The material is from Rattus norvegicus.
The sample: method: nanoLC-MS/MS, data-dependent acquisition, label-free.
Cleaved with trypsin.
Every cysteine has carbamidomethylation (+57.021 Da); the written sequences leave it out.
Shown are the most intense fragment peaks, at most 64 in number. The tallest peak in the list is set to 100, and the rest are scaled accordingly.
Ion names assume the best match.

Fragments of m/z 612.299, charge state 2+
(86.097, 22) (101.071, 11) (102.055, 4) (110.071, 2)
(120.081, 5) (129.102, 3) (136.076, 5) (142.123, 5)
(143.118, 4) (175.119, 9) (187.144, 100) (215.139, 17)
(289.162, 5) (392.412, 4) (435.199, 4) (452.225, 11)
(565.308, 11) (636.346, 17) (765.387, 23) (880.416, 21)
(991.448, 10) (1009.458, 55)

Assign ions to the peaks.
a_2+ (187.144), y_8+ (1009.458), y_6+ (765.387), immonium L/I (86.097), y_7+ (880.416), y_5+ (636.346), b_2+ (215.139), y_3+ (452.225), y_4+ (565.308), y_8-H2O+ (991.448), y_1+ (175.119), immonium Y (136.076), y_2+ (289.162), immonium E (102.055), y_3-NH3+ (435.199)

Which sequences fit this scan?
1. TIEDEALYNR - 99%

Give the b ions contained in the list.
b2.

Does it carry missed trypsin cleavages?
None were missed.

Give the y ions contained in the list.
y1, y2, y3, y4, y5, y6, y7 and y8.